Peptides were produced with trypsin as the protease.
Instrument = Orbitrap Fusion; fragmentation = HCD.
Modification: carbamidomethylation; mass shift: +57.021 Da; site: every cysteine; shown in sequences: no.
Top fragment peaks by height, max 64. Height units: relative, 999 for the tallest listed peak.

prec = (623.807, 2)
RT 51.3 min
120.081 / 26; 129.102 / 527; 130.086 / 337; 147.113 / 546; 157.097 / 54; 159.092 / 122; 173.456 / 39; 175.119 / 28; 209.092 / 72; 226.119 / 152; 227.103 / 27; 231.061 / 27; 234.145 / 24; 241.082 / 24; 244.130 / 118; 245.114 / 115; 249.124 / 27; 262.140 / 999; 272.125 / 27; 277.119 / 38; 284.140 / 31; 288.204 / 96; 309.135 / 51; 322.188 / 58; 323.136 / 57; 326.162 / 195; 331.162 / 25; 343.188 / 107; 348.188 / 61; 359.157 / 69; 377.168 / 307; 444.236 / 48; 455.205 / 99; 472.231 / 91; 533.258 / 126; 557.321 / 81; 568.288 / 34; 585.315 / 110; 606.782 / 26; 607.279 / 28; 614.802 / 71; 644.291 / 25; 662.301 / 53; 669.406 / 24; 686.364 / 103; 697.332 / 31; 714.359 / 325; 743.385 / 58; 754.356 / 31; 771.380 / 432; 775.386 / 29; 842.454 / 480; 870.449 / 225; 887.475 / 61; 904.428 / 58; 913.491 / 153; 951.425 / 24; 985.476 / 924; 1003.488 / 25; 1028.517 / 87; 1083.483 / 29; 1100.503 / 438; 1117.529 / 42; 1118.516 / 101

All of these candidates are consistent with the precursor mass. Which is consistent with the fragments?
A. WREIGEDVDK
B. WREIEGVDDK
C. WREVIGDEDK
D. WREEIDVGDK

Candidate B. Matched b and y ions per candidate: 11 for A, 15 for B, 8 for C and 10 for D.

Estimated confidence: 99%
What each peak is: 262.140 -> y2; 985.476 -> b8; 147.113 -> y1; 129.102 -> y1-H2O; 842.454 -> a7; 1100.503 -> b9; 771.380 -> b6; 130.086 -> y1-NH3; 714.359 -> b5; 377.168 -> y3; 870.449 -> b7; 326.162 -> b2-NH3; 533.258 -> y5; 159.092 -> immonium W; 244.130 -> y2-H2O; 245.114 -> y2-NH3; 585.315 -> b4; 343.188 -> b2; 686.364 -> a5; 455.205 -> b3-NH3; 472.231 -> b3; 557.321 -> a4; 614.802 -> precursor-H2O++; 359.157 -> y3-H2O; 743.385 -> a6; 904.428 -> y8; 157.097 -> int GV; 662.301 -> y6; 444.236 -> a3; 568.288 -> b4-NH3; 697.332 -> b5-NH3; 754.356 -> b6-NH3; 775.386 -> y7; 1083.483 -> b9-NH3; 231.061 -> int DD; 272.125 -> int GVD; 644.291 -> y6-H2O